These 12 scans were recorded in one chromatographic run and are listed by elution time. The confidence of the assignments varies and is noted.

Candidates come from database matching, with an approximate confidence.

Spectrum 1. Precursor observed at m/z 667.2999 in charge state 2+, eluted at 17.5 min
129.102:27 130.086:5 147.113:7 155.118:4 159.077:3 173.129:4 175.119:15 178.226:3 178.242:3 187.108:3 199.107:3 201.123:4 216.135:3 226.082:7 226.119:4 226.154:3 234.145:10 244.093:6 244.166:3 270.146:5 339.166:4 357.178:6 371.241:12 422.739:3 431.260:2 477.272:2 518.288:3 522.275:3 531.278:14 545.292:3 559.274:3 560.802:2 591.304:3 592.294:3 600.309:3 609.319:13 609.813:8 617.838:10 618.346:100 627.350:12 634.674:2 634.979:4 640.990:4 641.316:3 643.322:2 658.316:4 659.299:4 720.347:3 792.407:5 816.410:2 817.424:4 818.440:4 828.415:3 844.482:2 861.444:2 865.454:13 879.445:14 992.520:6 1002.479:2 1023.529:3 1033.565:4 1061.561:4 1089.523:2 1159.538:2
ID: SSS[Phospho]ISSIDKDSK [90%]
Precursor error: +3.2 ppm | Observed mass: 1332.585 Da
Fragment ions: y1-H2O 129.102 | y10-H3PO4²⁺ 531.278 | y8 879.445 | y2 234.145 | y1 147.113 | b4-H3PO4 357.178 | b3-H3PO4 244.093 | y9 992.520 | y1-NH3 130.086 | y7 792.407 | y10-H3PO4 1061.561 | y5 592.294 | y2-H2O 216.135 | b11-H3PO4 1089.523 | b10-H3PO4 1002.479 | y8-H2O 861.444 | y10 1159.538 | y4 477.272

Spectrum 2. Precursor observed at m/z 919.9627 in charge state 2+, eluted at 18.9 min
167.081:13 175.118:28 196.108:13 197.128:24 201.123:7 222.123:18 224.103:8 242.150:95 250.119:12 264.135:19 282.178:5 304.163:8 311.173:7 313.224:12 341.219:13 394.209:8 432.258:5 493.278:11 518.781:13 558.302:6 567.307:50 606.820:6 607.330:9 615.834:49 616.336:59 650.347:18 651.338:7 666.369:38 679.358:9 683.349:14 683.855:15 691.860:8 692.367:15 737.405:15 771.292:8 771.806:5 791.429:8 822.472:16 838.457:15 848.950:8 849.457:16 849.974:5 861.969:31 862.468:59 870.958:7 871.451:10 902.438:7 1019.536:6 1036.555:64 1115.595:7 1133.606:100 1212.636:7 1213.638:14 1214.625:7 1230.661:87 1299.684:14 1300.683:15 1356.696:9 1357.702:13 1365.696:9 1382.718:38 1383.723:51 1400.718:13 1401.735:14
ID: AAVVTS[Phospho]PPPTTAPHKER [99%]
Precursor error: +1.1 ppm | Observed mass: 1837.911 Da
Fragment ions: y10 1133.606 | b3 242.150 | y11 1230.661 | y9 1036.555 | y11²⁺ M+1 616.336 | y10²⁺ 567.307 | y11²⁺ 615.834 | y5 666.369 | y1 175.118 | y12-H3PO4²⁺ 650.347 | y6 737.405 | y7 838.457 | y12-H3PO4 M+1 1300.683 | y11-NH3 1213.638 | y12-H3PO4 1299.684 | y9²⁺ 518.781 | y13-H3PO4 1400.718 | b4 341.219 | a4 313.224 | y2 304.163 | y10-H2O 1115.595 | internal-VT 201.123 | y9-NH3 1019.536 | y10-H2O²⁺ 558.302 | y3 432.258

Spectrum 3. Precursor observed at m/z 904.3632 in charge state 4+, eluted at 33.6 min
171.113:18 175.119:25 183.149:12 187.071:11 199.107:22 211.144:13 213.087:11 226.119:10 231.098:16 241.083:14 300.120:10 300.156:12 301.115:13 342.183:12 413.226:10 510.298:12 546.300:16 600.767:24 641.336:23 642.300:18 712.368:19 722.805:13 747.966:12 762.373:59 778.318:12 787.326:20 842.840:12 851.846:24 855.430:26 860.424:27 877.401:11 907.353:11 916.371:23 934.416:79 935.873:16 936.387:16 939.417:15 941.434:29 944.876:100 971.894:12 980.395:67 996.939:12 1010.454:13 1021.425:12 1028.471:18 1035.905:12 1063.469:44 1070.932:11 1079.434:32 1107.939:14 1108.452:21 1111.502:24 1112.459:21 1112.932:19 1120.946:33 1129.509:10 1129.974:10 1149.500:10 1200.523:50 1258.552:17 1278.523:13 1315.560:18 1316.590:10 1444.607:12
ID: TPTPLMANDSTETS[Phospho]EAGEEEEDHEGDSENKER [65%]; or TPTPLMANDSTET[Phospho]SEAGEEEEDHEGDSENKER [20%]; or TPTPLMANDS[Phospho]TETSEAGEEEEDHEGDSENKER [10%]; or TPTPLMANDST[Phospho]ETSEAGEEEEDHEGDSENKER [5%]
The fragments leave the site open.
Observed mass: 3613.424 Da
Fragment ions (top candidate): y16²⁺ 944.876 | y8 934.416 | y17²⁺ 980.395 | y6 762.373 | y10 1200.523 | y9 1063.469 | y19-H3PO4²⁺ 1079.434 | b9 941.434 | y1 175.119 | y14²⁺ 851.846 | y10²⁺ 600.767 | b11-H2O 1111.502 | y15²⁺ 916.371 | b6 641.336 | b2 199.107 | y13²⁺ 787.326 | b7 712.368 | b10 1028.471 | a2 171.113 | y11 1315.560 | b12 1258.552 | internal-TE 231.098 | y4 546.300 | y16-H2O²⁺ 935.873 | b10-H2O 1010.454 | internal-AND 301.115 | internal-PL 211.144 | y12²⁺ 722.805 | y17-NH3²⁺ 971.894 | b5 510.298 | y14-H2O²⁺ 842.840 | y13-H2O²⁺ 778.318 | internal-PLM 342.183 | internal-PL-CO 183.149 | y12 1444.607 | y18-H2O²⁺ 1035.905 | b3 300.156 | internal-GE 187.071 | y7 877.401 | y15-H2O²⁺ 907.353 | internal-TE-H2O 213.087 | b11 1129.509

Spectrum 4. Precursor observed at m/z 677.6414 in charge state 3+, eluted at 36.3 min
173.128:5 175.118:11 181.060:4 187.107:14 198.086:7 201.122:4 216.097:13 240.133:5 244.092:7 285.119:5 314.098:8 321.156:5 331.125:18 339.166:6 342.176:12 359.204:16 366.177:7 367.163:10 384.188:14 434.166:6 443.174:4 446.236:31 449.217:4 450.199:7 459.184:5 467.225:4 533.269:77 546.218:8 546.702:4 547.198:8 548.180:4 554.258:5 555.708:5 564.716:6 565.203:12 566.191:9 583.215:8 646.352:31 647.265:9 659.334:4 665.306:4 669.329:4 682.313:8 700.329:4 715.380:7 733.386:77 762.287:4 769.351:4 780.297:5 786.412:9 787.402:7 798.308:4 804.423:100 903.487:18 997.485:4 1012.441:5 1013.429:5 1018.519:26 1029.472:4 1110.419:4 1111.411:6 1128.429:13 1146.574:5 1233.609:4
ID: QSS[Phospho]VTSQSQDVASLSSPSR [75%]; or QS[Phospho]SVTSQSQDVASLSSPSR [20%]
The fragments leave the site open.
Observed mass: 2029.902 Da
Fragment ions (top candidate): y8 804.423 | y7 733.386 | y5 533.269 | y4 446.236 | y6 646.352 | y10 1018.519 | internal-SQD 331.125 | y9 903.487 | y3 359.204 | b4-H3PO4 384.188 | b2 216.097 | b10 1128.429 | b5-H2O 565.203 | y3-NH3 342.176 | y1 175.118 | y8-H2O 786.412 | b5-NH3 566.191 | b5 583.215 | b2-H2O 198.086 | y8-NH3 787.402 | y7-H2O 715.380 | internal-QD 244.092 | internal-QSQD 459.184 | b7-H2O 780.297 | internal-VT-CO 173.128 | y11 1146.574 | b3-H3PO4 285.119 | internal-VT 201.122 | b10-H2O 1110.419 | b7 798.308 | b7-H3PO4 700.329 | y12 1233.609

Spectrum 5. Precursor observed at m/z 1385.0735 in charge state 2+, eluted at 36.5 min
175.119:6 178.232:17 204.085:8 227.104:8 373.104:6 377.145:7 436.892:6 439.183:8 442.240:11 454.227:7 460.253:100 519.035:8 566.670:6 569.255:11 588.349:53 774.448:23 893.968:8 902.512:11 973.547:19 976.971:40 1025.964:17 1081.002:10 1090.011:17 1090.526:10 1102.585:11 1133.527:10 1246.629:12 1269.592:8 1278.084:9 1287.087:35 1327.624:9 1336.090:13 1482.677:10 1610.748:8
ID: GYSSPEPDIQDS[Phospho]S[Phospho]GSEAQSVKPSTR [55%]; or GYSSPEPDIQDS[Phospho]SGS[Phospho]EAQSVKPSTR [10%]; or GYSSPEPDIQDSS[Phospho]GS[Phospho]EAQSVKPSTR [5%]; or GYSS[Phospho]PEPDIQDSS[Phospho]GSEAQSVKPSTR [5%]
The fragments leave the site open.
Observed mass: 2768.132 Da
Fragment ions (top candidate): y4 460.253 | y5 588.349 | y7 774.448 | y9 973.547 | y19-H3PO4²⁺ 1025.964 | p-H3PO4²⁺ 1336.090 | y12 1246.629 | internal-PDIQD 569.255 | y8 902.512 | y4-H2O 442.240 | y10 1102.585 | y14-H3PO4 1482.677 | internal-PE 227.104 | internal-PEPD 439.183 | b4-H2O 377.145 | y1 175.119

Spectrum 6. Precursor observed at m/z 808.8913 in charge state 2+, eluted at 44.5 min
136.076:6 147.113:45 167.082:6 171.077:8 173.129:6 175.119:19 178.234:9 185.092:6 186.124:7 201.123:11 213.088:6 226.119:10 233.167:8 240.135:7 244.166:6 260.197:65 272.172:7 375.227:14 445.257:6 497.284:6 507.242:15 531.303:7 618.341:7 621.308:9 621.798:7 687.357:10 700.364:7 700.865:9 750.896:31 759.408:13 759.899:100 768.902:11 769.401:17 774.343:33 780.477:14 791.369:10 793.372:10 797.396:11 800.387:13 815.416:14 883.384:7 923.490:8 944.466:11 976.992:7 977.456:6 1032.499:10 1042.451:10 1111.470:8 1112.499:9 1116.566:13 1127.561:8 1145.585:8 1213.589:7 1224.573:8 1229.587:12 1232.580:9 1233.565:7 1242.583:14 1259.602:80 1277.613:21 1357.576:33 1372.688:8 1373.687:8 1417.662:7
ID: FLNRSS[Phospho]QESLDIK [95%]
Precursor error: +4.5 ppm | Observed mass: 1615.768 Da
Fragment ions: p-H3PO4²⁺ 759.899 | b11-H3PO4 1259.602 | y2 260.197 | y1 147.113 | b11 1357.576 | y10 1242.583 | y3 375.227 | b7-H3PO4 815.416 | p-NH3²⁺ 800.387 | internal-SL 201.123 | b8-H3PO4 944.466 | b6-H3PO4 687.357 | b8 1042.451 | y10-H2O 1224.573 | b12-H3PO4 1372.688 | b12-H3PO4 M+1 1373.687 | b9-H2O 1111.470 | a2 233.167 | b4 531.303 | b5 618.341 | y10²⁺ 621.798 | internal-SL-CO 173.129

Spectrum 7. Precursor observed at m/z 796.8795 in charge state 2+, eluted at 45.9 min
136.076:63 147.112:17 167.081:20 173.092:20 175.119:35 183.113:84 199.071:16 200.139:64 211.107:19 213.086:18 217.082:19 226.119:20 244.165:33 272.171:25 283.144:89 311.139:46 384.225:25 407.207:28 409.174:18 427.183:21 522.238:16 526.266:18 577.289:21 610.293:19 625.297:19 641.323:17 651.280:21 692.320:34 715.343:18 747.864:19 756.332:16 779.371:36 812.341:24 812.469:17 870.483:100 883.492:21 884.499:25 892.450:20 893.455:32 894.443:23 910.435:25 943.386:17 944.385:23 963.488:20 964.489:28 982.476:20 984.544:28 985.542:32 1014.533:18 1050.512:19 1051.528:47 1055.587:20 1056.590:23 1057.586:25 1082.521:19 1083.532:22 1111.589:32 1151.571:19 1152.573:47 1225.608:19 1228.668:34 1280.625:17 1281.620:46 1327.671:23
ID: AGSVS[Phospho]PGSPPYLQPR [75%]; or AGS[Phospho]VSPGSPPYLQPR [15%]
The fragments leave the site open.
Observed mass: 1591.744 Da
Fragment ions (top candidate): y7 870.483 | Imm-Y 136.076 | y1 175.119 | y10 1111.589 | y2 272.171 | b8-H3PO4 625.297 | y9 1014.533

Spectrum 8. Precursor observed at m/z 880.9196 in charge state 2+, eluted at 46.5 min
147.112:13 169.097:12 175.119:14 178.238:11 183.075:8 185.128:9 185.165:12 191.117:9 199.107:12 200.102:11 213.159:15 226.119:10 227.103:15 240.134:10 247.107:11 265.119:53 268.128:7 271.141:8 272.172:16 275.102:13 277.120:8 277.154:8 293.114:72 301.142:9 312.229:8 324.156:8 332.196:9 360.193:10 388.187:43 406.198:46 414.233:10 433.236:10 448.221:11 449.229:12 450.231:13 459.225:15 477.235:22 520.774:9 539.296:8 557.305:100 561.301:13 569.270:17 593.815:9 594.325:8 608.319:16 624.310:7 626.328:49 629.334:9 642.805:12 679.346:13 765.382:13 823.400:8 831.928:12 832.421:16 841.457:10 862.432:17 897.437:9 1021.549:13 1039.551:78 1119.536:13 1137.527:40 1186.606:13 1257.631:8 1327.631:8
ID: EYLAFPTSKS[Phospho]PGAGQK [98%]
Precursor error: +3.6 ppm | Observed mass: 1759.825 Da
Fragment ions: y6 557.305 | y11-H3PO4 1039.551 | b2 293.114 | a2 265.119 | y7-H3PO4 626.328 | b3 406.198 | b3-H2O 388.187 | y11 1137.527 | b4 477.235 | y11²⁺ 569.270 | b4-H2O 459.225 | b2-H2O 275.102 | y1 147.112 | internal-PT 199.107 | p-H3PO4²⁺ 831.928 | y12²⁺ 642.805 | internal-PTSK 414.233 | internal-PGA 226.119 | y9-H3PO4 841.457 | y3 332.196 | y13-H3PO4²⁺ 629.334 | internal-LA 185.128 | y12-H3PO4²⁺ 593.815 | internal-YL 277.154 | b5 624.310

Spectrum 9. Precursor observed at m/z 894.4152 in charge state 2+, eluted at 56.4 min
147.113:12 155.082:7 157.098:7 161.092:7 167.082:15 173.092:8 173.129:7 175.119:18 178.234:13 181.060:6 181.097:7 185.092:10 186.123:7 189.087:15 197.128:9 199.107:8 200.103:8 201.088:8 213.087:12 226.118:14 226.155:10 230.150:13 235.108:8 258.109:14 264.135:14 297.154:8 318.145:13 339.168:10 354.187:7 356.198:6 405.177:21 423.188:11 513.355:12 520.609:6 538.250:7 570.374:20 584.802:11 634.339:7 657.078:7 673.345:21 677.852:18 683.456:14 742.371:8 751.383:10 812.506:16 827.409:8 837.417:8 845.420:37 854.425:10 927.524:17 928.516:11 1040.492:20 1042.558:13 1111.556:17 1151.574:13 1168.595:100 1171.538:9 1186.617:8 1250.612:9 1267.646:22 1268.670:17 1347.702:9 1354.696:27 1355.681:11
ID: TSFSVGS[Phospho]DDELGPIRK [99%]
Precursor error: +1.1 ppm | Observed mass: 1786.816 Da
Fragment ions: y11-H3PO4 1168.595 | p-H3PO4²⁺ 845.420 | y13-H3PO4 1354.696 | y12-H3PO4 1267.646 | b4-H2O 405.177 | y5 570.374 | y13-H3PO4²⁺ 677.852 | y10-H3PO4 1111.556 | y8 927.524 | y7 812.506 | b2 189.087 | y6 683.456 | y9 1042.558 | b3-H2O 318.145 | y1 147.113 | y4 513.355 | b4 423.188 | y11-H3PO4²⁺ 584.802 | y14-H3PO4²⁺ 751.383 | internal-SF 235.108 | internal-GP 155.082 | internal-VG 157.098 | a2 161.092 | y12-H3PO4²⁺ 634.339

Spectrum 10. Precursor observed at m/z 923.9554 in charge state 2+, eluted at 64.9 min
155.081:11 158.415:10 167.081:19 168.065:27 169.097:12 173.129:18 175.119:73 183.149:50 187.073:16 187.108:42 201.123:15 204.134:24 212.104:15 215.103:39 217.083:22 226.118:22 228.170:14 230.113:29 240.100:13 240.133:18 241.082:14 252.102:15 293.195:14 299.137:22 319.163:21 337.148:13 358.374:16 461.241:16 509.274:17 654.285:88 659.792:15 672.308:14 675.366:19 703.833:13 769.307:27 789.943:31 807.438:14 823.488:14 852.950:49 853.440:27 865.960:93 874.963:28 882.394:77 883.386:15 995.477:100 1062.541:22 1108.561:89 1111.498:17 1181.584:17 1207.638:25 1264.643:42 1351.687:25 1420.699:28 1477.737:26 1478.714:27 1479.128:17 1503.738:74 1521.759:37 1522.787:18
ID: KVTS[Phospho]SGVLLLDNYSDR [70%]; or KVT[Phospho]SSGVLLLDNYSDR [15%]; or KVTSS[Phospho]GVLLLDNYSDR [10%]
The fragments leave the site open.
Observed mass: 1845.896 Da
Fragment ions (top candidate): y8 995.477 | y9 1108.561 | y5 654.285 | y7 882.394 | y1 175.119 | y11 1264.643 | y14-H3PO4 1521.759 | y13-H3PO4 1420.699 | p-H3PO4²⁺ 874.963 | y6 769.307 | y10 1207.638 | y12 1351.687 | b2 228.170

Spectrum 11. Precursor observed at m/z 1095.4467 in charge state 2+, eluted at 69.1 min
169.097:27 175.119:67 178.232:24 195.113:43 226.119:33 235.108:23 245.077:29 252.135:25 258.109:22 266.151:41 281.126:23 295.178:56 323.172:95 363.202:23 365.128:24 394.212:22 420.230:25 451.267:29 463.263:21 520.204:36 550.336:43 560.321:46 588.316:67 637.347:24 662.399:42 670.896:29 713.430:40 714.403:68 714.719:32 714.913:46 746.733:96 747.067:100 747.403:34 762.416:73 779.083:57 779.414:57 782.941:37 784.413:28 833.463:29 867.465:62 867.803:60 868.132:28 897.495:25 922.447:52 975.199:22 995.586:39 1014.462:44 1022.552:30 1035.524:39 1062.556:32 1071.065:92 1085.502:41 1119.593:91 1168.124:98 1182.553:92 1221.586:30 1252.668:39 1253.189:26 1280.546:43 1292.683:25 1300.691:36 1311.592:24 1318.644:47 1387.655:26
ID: MAEDEES[Phospho]PGELC[Carbamidomethyl]PDVLYR [90%]
Precursor error: +4.3 ppm | Observed mass: 2188.879 Da
Fragment ions: y6 762.416 | y1 175.119 | y7 922.447 | y11 1318.644 | y4 550.336 | y8 1035.524 | y10 1221.586 | y3 451.267 | y12-H3PO4 1387.655

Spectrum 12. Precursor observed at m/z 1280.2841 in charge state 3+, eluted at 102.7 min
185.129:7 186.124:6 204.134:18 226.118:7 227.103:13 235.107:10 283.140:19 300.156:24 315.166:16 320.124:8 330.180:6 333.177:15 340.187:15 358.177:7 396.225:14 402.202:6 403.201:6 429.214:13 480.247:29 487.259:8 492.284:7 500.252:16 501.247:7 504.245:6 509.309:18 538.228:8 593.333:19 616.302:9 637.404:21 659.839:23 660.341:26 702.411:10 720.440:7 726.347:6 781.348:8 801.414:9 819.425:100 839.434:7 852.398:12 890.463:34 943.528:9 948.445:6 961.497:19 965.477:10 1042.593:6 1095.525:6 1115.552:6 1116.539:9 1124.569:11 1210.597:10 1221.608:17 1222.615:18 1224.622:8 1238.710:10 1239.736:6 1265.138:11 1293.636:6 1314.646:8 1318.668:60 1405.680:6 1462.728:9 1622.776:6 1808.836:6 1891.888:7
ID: IADFGFSNLFT[Phospho]PGQLLKTWC[Carbamidomethyl]GSPPYAAPELFEGK [75%]; or IADFGFSNLFTPGQLLKT[Phospho]WC[Carbamidomethyl]GSPPYAAPELFEGK [25%]
The fragments leave the site open.
Observed mass: 3837.830 Da
Fragment ions (top candidate): y7 819.425 | y12 1318.668 | y8 890.463 | y4 480.247 | y12²⁺ M+1 660.341 | b3 300.156 | y12²⁺ 659.839 | internal-PGQLLK 637.404 | internal-PGQ 283.140 | y9 961.497 | y5 593.333 | y2 204.134 | y11 M+1 1222.615 | internal-PGQLL 509.309 | y11 1221.608 | internal-PPYAA 500.252 | y3-H2O 315.166 | internal-PEL 340.187 | y3 333.177 | internal-PGQL 396.225 | b4-H2O 429.214 | internal-PE 227.103 | b8 852.398 | y23-NH3²⁺ 1265.138 | y10 1124.569 | internal-FS 235.107 | b9 965.477 | y14 1462.728 | y7-H2O 801.414 | internal-PELFE 616.302 | internal-DFG 320.124 | internal-PELF 487.259 | internal-PPY 358.177 | y17-H2O 1891.888 | b2 185.129 | y15 1622.776 | b5 504.245 | internal-PYAA 403.201 | b10-NH3 1095.525 | y13 1405.680 | b9-NH3 948.445 | y2-H2O 186.124 | y16 1808.836

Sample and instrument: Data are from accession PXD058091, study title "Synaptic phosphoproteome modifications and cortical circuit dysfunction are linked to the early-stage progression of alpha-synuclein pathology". The analysed material came from Mus musculus. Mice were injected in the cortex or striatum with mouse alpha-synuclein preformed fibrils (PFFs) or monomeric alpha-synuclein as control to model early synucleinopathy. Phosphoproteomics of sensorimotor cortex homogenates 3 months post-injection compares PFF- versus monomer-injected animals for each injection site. Experimental condition: strain: C57; material: sensorimotor cortex homogenate; treatment: monomeric alpha-synuclein (control); time: 3 months post-injection; extract: phosphopeptide enrichment (PolyMAC). Enzyme: trypsin. The peptide ions were fragmented by HCD; the mass spectrometer was Orbitrap Fusion Lumos.